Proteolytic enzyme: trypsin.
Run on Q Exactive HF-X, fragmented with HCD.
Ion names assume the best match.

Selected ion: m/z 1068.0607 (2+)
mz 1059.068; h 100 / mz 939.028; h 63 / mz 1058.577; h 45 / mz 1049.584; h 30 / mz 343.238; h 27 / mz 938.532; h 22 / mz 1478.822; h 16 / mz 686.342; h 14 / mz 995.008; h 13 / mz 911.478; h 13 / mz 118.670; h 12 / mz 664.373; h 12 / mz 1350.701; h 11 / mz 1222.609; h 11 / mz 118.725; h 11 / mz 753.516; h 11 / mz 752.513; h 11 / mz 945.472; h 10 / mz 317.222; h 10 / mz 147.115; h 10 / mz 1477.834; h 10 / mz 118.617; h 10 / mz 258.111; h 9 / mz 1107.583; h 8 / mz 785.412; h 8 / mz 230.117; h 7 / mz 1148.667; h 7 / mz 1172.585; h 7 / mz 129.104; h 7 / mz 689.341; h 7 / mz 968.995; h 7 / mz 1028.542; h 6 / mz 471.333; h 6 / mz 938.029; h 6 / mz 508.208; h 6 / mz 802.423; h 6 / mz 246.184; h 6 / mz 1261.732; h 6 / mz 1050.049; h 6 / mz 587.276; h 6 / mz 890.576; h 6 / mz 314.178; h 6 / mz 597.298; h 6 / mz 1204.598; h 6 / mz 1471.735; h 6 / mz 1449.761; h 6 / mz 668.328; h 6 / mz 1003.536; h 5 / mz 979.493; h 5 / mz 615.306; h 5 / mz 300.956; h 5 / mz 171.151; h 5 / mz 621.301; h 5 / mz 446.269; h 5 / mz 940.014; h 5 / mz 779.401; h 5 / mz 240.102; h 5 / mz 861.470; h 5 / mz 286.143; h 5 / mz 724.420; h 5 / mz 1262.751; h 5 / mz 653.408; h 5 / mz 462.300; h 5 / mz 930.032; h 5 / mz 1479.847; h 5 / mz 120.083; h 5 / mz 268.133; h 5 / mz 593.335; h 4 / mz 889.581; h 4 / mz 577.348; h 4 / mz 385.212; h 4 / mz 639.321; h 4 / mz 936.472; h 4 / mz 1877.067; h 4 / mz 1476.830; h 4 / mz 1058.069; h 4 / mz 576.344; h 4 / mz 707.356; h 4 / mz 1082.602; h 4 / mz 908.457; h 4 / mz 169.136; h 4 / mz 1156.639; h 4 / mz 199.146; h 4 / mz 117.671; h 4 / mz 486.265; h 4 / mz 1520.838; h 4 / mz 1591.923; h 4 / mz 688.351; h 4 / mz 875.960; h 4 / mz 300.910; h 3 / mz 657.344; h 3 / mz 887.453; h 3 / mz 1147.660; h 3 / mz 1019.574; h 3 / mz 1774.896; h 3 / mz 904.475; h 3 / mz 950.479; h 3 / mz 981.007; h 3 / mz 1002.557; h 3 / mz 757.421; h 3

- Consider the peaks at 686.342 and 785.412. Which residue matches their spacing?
  Between the peaks lies a gap of 99.070, matching valine (V), for which the residue mass is 99.068.

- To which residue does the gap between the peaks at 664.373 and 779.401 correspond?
  Peak-to-peak difference 115.028; matches aspartate (D), residue mass 115.027.

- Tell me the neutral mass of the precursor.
  2134.107 Da [(m/z − 1.00728) × 2].

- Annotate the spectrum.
  Imm-F 120.08, y1-H2O 129.10, y1 147.12, a2 171.15, b2 199.15, y2 246.18, int. VDA 286.14, b3 314.18, y3 317.22, b4 385.21, y4 446.27, b5 486.27, y5 593.34, b6-H2O 597.30, b6 615.31, y6 664.37, b7-H2O 668.33, b7 686.34, a8 757.42, y7 779.40, b8 785.41, y16 2+ 875.96, y8 908.46, y17 2+ 911.48, b18-H2O 2+ 936.47, b18 2+ 945.47, y18 2+ 969.00, y9 979.49, b19 2+ 995.01, b10 1028.54, precursor-H2O 2+ 1059.07, y10 1107.58, b11 1156.64, y11-H2O 1204.60, y11 1222.61, y12 1350.70, y13 1449.76, b14 1471.74

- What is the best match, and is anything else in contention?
  VVDATEAVKDKAEDAFEAVK (confident, 99%)